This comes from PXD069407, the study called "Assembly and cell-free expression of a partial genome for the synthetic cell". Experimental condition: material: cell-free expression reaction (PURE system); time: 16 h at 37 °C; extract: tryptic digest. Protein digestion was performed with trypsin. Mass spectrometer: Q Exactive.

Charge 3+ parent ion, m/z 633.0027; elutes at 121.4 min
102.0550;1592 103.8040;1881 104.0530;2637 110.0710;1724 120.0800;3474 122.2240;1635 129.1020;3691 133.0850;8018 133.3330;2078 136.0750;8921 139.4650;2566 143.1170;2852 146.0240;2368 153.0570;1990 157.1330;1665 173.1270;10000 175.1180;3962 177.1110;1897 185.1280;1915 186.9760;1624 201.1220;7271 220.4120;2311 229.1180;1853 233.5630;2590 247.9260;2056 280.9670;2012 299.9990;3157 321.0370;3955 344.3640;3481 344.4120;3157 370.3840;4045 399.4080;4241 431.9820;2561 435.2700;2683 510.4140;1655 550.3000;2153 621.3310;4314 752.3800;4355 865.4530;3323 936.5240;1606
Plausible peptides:
- SLEALLAGNYLMADLFR - probable
Calculated monoisotopic mass: 1895.9815 Da
Bonds covered: 7 of 16
Protein match: Phosphatidylserine decarboxylase proenzyme (psd, P0A8K3)
Neutral mass: 1895.986 Da
Cleavage: one end was not made by the enzyme
Residues whose order the peaks leave open: S1-L2, E3-Y10, L15-F16
Fragment ions: 175.1180 = y1 | 435.2700 = y3 | 550.3000 = y4 | 621.3310 = y5 | 752.3800 = y6 | 865.4530 = y7 | 201.1220 = b2 | 173.1270 = a2 | 157.1330 = AL-CO internal | 185.1280 = AL internal | 229.1180 = DL internal | 102.0550 = Imm-E | 104.0530 = Imm-M | 120.0800 = Imm-F | 136.0750 = Imm-Y